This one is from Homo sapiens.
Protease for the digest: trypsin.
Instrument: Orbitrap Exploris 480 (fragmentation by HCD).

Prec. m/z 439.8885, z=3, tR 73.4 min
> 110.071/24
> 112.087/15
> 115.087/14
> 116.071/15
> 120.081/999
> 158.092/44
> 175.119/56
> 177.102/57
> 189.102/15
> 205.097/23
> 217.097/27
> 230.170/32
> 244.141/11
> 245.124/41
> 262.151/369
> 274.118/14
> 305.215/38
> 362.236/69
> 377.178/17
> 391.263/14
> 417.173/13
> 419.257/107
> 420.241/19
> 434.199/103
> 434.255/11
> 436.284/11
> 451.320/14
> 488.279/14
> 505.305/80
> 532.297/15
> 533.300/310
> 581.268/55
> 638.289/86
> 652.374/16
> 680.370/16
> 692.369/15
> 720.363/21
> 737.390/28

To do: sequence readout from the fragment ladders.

Precursor record: m/z 439.8885 | charge 3+ | neutral mass 1316.644 Da.

From a start of water plus a proton (19.018), the y ions read from the C-terminal end:
y1 175.119: +156.101 = R
y2 262.151: +87.032 = S
y3 377.178: +115.027 = D
y4 434.199: +57.021 = G
y5 581.268: +147.069 = F
y6 638.289: +57.021 = G
Delta (MH+ - last y): 679.36 = an unresolved gap

Start at 1.007 (a proton) and follow the b series from the N-terminus:
b1 362.236: +361.229 = G with the terminal +304.21
b2 419.257: +57.021 = G
b3 533.300: +114.043 = N
b4 680.370: +147.070 = F
b5 737.390: +57.020 = G

The peptide in the match is (+304.21)-GGNFGFGDSR, at 1316.643 Da by calculation.

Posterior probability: 0.99
Peak annotations: 112.087: immonium R-NH3, 120.081: immonium F, 158.092: y1-NH3, 175.119: y1, 177.102: int. FG-CO, 205.097: int. FG, 244.141: y2-H2O, 245.124: y2-NH3, 262.151: y2, 305.215: cleaved tag, 362.236: b1, 377.178: y3, 391.263: a2, 417.173: y4-NH3, 419.257: b2, 434.199: y4, 505.305: a3, 533.300: b3, 581.268: y5, 638.289: y6, 652.374: a4, 680.370: b4, 720.363: b5-NH3, 737.390: b5